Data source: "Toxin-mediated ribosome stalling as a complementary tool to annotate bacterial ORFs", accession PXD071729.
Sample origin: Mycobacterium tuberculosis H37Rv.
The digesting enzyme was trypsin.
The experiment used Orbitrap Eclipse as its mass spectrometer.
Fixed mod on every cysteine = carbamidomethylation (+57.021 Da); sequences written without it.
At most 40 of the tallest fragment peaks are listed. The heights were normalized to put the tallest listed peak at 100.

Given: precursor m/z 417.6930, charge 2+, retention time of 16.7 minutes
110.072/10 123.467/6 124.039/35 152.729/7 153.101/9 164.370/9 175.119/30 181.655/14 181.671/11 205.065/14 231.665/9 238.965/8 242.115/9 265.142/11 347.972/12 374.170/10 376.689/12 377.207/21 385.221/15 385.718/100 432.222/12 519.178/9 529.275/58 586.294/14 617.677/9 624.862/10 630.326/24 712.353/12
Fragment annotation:
| m/z | ion |
|---|---|
| 175.119 | y1 |
| 432.222 | y3 |
| 529.275 | y4 |
| 265.142 | y4++ |
| 630.326 | y5 |
| 205.065 | b2 |
| 242.115 | b3-CH4SO |
Ranked matches: {"GM(ox)TPQER": "99%"}
Molecular formula: C32H55N11O13S
Theoretical neutral mass: 833.3702 Da
Error: +1.5 ppm
Explained intensity: 31%
Bonds covered: 4 of 6
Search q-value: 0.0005
Organism: Mycobacterium tuberculosis
Neutral mass: 833.371 Da